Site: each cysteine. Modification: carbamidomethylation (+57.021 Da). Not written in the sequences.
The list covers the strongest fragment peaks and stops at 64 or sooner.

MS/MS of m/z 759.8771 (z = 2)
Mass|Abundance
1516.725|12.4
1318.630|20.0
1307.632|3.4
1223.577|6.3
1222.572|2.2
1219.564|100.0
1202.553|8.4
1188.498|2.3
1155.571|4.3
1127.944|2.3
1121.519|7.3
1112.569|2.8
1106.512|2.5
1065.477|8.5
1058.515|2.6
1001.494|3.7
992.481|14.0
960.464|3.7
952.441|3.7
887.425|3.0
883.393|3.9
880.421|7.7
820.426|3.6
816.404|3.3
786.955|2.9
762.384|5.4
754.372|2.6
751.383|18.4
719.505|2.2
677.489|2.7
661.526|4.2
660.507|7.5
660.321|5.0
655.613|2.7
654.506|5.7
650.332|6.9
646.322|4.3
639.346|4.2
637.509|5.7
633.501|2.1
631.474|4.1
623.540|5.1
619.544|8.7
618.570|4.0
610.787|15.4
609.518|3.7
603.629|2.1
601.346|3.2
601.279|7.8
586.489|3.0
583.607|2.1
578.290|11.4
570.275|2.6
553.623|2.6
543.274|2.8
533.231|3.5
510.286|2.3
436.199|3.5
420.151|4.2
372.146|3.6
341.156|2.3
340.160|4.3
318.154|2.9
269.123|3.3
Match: VTVPGNAETTLNM[Oxidation]R (prob. 90%)
Mods: oxidation on M13
Formula: C62H107N19O23S
Precursor mass error: -7.3 ppm
Cleavages seen: 6 of 13
Observed mass: 1517.740 Da
Residues whose order the peaks leave open: V1-T2, P4-A7, T10-L11, N12-R14
Peak annotations:
ion	m/z
int(PGN)	269.12
int(PGNA)	340.16
y3	436.20
y11-H2O++	601.28
b7	639.35
y5	650.33
y6	751.38
y7	880.42
y11-CH4SO	1155.57
y11-NH3	1202.55
y11	1219.56
y12	1318.63

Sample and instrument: Protein digestion was performed with trypsin. Mass spectrometer used: timsTOF Pro.